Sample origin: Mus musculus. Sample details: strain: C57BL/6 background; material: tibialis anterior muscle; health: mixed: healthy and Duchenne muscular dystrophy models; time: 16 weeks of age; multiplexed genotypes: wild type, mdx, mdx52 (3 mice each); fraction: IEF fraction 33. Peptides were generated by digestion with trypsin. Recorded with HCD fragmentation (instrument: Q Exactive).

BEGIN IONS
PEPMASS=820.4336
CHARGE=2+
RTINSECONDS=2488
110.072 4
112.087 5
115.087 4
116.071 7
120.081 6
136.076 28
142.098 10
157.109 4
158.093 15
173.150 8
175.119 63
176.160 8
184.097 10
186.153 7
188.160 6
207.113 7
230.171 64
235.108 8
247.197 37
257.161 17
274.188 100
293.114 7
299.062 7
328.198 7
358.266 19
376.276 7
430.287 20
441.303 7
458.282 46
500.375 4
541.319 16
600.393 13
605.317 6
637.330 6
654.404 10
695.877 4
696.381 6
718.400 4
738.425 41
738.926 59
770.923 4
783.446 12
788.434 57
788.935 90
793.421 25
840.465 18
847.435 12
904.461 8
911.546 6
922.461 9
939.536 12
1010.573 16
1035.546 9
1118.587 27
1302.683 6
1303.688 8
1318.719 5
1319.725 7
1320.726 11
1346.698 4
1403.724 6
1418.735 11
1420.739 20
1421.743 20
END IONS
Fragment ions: y1 at 175.119; y2 at 274.188; y5 at 637.330; y7 at 793.421; y8 at 922.461; y9 at 1035.546; b1 at 458.282; b2 at 605.317; b3 at 718.400; b5 at 904.461; y1-18 at 157.109; y1-17 at 158.093; y2-17 at 257.161; y10-64 at 1118.587; b2-64 at 541.319; b3-64 at 654.404; b4-64 at 783.446; b5-64 at 840.465; b6-64 at 939.536; b7-64 at 1010.573; b9-64 at 1302.683; a1 at 430.287; p-64(2+) at 788.434; R-17 immonium at 112.087; Y immonium at 136.076; intact tag at 230.171; p-64(2+) iso1 at 788.935; b9-64 iso1 at 1303.688
Putative peptide: [TMT6plex]-K[Succinyl]M[Oxidation]IEGVAYEVR - probable
Formula: C69[13C]4H119N16[15N]O23S; Calculated mass: 1638.8490 Da; Backbone bonds with an ion: 8 of 10; Protein match: Myosin-binding protein C, slow-type (Mybpc1, A0A571BEN1); Protein positions: 670-680; Neutral mass: 1638.853 Da; Residues whose order the peaks leave open: A7-E9